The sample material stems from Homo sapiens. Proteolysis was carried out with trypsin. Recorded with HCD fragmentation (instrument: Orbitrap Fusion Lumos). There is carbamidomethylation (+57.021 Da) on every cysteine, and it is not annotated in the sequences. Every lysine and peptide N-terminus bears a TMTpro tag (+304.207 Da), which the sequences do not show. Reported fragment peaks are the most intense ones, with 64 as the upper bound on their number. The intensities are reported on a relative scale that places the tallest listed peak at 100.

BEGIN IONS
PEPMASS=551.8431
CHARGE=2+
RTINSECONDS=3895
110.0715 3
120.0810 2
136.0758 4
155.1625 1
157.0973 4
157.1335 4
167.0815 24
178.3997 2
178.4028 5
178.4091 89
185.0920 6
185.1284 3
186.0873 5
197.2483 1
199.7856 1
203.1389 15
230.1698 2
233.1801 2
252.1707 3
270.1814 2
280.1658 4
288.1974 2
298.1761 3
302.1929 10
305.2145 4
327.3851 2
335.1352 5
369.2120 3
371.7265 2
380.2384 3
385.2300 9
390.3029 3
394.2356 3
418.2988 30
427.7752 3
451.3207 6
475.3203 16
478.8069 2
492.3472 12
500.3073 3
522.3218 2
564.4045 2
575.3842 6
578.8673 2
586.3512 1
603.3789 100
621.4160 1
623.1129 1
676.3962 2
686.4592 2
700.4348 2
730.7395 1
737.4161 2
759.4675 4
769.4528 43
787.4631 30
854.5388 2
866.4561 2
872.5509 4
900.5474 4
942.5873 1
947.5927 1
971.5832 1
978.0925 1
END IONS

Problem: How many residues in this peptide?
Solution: Number of residues: 8.

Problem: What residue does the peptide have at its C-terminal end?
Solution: Leucine or isoleucine, symbol L/I.

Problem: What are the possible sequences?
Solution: IGQPSIAL (0.99)

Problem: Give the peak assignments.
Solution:
y2	203.1389
y5	500.3073
b1	418.2988
b2	475.3203
b3	603.3789
b4	700.4348
b5	787.4631
b6	900.5474
b7	971.5832
y2-18	185.1284
b3-17	586.3512
b5-18	769.4528
a1	390.3029
a3	575.3842
a5	759.4675
a6	872.5509
int(PS-28)	157.0973
int(PS-18)	167.0815
int(PS)	185.0920
int(GQ)	186.0873
int(PSI-18)	280.1658
int(PSI)	298.1761
int(PSIA)	369.2120
whole tag	305.2145

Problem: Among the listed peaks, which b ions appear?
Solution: b1, b2, b3, b4, b5, b6 and b7.

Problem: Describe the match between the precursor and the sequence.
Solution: Theoretical m/z 551.8432; mass error -0.2 ppm.

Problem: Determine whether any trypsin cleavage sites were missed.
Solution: No site was missed.

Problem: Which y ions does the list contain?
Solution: y2 and y5.